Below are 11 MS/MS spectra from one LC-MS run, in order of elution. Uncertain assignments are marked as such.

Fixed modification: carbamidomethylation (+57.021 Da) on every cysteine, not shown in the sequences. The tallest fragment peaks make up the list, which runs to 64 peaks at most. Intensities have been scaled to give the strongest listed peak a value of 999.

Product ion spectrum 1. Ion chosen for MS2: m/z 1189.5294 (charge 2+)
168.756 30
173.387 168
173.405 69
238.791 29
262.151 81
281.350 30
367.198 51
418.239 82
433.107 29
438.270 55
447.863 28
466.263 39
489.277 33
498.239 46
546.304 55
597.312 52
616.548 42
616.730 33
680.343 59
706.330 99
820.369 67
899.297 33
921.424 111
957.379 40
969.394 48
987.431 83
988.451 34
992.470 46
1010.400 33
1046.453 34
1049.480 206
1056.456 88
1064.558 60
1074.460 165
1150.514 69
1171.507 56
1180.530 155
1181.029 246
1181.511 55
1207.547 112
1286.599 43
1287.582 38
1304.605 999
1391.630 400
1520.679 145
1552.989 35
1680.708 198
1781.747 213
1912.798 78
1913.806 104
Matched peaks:
y2 262.151
b4 367.198
y4 418.239
a5 438.270
b5 466.263
y5 489.277
y6 546.304
b6 597.312
b7-H2O 680.343
y7 706.330
y8 820.369
y9 921.424
b9 987.431
y10 992.470
y11 1049.480
b10-H2O 1056.456
b10 1074.460
y12 1150.514
b11 1171.507
prec-H2O++ 1180.530
prec-NH3++ 1181.029
y13 1207.547
y14-H2O 1286.599
y14-NH3 1287.582
y14 1304.605
y15 1391.630
y16 1520.679
y17 1680.708
y18 1781.747
y19 1912.798
y19 13C 1913.806
Candidate: LVN[-17.0265]GVMTCESPGTGATNCGAGVSR [medium]

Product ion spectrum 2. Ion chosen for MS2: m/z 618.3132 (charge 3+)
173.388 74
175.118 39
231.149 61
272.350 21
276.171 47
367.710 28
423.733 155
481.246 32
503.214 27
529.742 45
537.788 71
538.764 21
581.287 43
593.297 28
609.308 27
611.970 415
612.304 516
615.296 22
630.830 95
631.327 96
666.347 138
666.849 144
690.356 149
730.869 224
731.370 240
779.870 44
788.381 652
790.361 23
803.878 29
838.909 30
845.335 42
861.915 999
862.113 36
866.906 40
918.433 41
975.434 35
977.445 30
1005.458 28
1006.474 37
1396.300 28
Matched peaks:
y1 175.118
b2 276.171
y7++ 423.733
y8++ 481.246
b4-NH3 503.214
y9++ 537.788
b9++ 581.287
prec-NH3+++ 611.970
prec-NH3+++ 13C 612.304
y10++ 630.830
y10++ 13C 631.327
y11++ 666.347
y11++ 13C 666.849
y6 690.356
y12++ 730.869
y12++ 13C 731.370
y13-NH3++ 779.870
y13++ 788.381
b14++ 838.909
y14++ 861.915
Candidate: KFDEAWLDRPPYSAR as its M+2 isotope [high]

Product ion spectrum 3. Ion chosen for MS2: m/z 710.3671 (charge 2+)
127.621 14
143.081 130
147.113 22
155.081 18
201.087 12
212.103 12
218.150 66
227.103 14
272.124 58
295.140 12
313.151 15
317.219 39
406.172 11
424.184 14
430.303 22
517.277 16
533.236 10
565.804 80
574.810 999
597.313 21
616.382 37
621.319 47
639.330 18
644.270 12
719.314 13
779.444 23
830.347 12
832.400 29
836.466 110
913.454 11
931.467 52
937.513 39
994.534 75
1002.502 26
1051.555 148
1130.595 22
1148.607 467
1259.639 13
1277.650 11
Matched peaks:
b2 143.081
y1 147.113
int. PG 155.081
int. AE 201.087
int. PGG 212.103
y2 218.150
int. EP 227.103
b3 272.124
int. PGGT 313.151
y3 317.219
y4 430.303
y10-H2O++ 517.277
int. PGGTGY 533.236
y11-H2O++ 565.804
y11++ 574.810
y5 616.382
y12++ 639.330
y6 779.444
y7 836.466
y8 937.513
y9 994.534
y10 1051.555
y11-H2O 1130.595
y11 1148.607
y12-H2O 1259.639
y12 1277.650
Candidate: AAEPGGTGYWLVAK [high]

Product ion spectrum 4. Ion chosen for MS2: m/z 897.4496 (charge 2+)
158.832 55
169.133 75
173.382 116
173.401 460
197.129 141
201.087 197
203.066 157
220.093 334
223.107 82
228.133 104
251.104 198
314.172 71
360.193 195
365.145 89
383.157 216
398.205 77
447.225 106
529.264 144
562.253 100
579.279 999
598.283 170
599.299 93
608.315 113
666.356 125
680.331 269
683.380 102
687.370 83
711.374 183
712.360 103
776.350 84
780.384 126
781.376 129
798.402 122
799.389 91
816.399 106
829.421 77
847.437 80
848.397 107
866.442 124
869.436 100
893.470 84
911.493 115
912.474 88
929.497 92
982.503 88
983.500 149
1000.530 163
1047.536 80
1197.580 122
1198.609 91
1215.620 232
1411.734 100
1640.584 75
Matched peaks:
int. PV-CO 169.133
int. PV 197.129
b2 201.087
y2-NH3 203.066
y2 220.093
int. YS-CO 223.107
int. LN 228.133
int. YS 251.104
b3 314.172
int. PVY 360.193
y3-H2O 365.145
y3 383.157
int. PVYS 447.225
b5 529.264
y5-NH3 562.253
y5 579.279
b6-H2O 598.283
y6 680.331
b7-H2O 711.374
b7-NH3 712.360
y7-H2O 776.350
b8-H2O 798.402
b8-NH3 799.389
b8 816.399
b9-H2O 911.493
b9-NH3 912.474
b9 929.497
b10-NH3 983.500
b10 1000.530
b12-NH3 1198.609
b12 1215.620
b14 1411.734
Candidate: AELNTSLSLANTPVYSN [high]

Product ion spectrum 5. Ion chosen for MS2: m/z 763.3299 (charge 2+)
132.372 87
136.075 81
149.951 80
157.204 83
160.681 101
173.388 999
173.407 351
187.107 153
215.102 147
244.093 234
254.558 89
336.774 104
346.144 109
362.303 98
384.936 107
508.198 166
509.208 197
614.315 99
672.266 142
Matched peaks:
imm(Y) 136.075
a2 187.107
b2 215.102
y2-H2O 244.093
b3 346.144
b4 509.208
b5 672.266
Candidate: DVMYYLTTYNEN [fairly high]

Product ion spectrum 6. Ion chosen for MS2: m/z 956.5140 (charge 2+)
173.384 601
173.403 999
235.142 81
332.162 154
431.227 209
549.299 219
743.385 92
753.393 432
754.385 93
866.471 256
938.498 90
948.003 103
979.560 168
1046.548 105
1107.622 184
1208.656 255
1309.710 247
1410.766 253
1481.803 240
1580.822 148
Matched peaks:
b2 332.162
b3 431.227
y5 549.299
y7 753.393
y8 866.471
prec-NH3++ 948.003
y9 979.560
b9 1046.548
y10 1107.622
y11 1208.656
y12 1309.710
y13 1410.766
y14 1481.803
Candidate: LW[+31.9898]VATTTQLLGFSSSLR [fairly high]

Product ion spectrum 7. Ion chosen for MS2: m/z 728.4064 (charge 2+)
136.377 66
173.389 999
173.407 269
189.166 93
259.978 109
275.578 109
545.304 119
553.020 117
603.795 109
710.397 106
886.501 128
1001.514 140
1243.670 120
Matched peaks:
y5 545.304
y8 886.501
y9 1001.514
y11 1243.670
Candidate: VIELDEVLAEVAR [fairly high]

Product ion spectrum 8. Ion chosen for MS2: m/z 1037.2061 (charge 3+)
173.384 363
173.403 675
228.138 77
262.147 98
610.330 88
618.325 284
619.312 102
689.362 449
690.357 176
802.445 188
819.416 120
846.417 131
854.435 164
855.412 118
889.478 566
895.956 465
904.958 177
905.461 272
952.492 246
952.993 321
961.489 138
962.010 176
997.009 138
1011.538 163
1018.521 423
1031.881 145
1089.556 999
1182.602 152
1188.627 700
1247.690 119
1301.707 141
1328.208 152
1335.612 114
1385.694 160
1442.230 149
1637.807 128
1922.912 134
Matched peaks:
b2 228.138
y5 618.325
y6 689.362
y7 802.445
b15++ 854.435
y8 889.478
b16-H2O++ 895.956
b16++ 904.958
b16++ 13C 905.461
b17-H2O++ 952.492
b17-NH3++ 952.993
b17++ 961.489
y9 1018.521
y10 1089.556
b10 1182.602
y11 1188.627
y12 1301.707
Candidate: VQLNVEEVRN[+0.9840]PELDATLVAQ[+0.9840]SIADQISR [low]; else VQLN[+0.9840]VEEVRNPELDATLVAQ[+0.9840]SIADQISR [very low]; else VQ[+0.9840]LNVEEVRNPELDATLVAQ[+0.9840]SIADQISR [very low]
These differ only in where the modification sits.

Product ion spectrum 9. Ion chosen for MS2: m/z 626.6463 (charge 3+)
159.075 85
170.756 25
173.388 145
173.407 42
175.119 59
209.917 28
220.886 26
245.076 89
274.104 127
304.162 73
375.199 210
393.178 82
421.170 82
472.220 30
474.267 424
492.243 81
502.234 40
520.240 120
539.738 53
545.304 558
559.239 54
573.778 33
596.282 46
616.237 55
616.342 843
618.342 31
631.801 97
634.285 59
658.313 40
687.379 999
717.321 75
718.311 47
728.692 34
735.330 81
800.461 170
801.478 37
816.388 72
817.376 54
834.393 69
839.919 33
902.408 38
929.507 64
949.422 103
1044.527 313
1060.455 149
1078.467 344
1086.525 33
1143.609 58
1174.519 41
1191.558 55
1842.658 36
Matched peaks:
b2 159.075
y1 175.119
int. N[+0.9840]E 245.076
b3 274.104
y2 304.162
y3 375.199
a4 393.178
b4 421.170
y4 474.267
a5 492.243
b5-H2O 502.234
b5 520.240
y5 545.304
y6 616.342
b6 634.285
y7 687.379
b7-H2O 717.321
b7 735.330
y8 800.461
b8-H2O 816.388
b8-NH3 817.376
b8 834.393
y9 929.507
b9 949.422
y10 1044.527
b10-H2O 1060.455
b10 1078.467
y11 1143.609
b11-NH3 1174.519
b11 1191.558
Candidate: SADFVNTVN[+0.9840]EIAAAVAER [high]

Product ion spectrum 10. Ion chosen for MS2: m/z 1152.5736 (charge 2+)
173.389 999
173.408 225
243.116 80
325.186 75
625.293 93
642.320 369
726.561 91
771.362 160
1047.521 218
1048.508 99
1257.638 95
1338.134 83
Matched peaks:
int. PVQ 325.186
y7-NH3 625.293
y7 642.320
y8 771.362
y10 1047.521
b12 1257.638
Candidate: IEFEGPETIAAVYLEPVQNAGG [low]

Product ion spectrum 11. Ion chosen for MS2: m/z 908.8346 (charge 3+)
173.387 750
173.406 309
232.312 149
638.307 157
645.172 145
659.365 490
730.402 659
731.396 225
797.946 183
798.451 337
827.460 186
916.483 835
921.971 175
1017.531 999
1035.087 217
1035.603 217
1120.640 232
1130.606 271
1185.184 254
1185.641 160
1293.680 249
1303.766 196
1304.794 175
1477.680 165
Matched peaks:
y5 659.365
y6 730.402
b14++ 797.946
b14++ 13C 798.451
y7 916.483
y8 1017.531
y17++ 1035.087
y9 1130.606
y10 1293.680
b12 1303.766
Candidate: EVQEGLLKPLPVQYLTWAWNALR [fairly high]

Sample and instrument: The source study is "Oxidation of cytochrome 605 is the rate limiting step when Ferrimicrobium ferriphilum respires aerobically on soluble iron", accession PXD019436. The sample material stems from Ferrimicrobium acidiphilum DSM 19497. Sample details: run type: fraction series; strain: DSM 19497; material: cells; fraction: basic reverse phase fraction 10. Protease used: trypsin. Mass spectrometer: Orbitrap Fusion. Fragmentation method: HCD.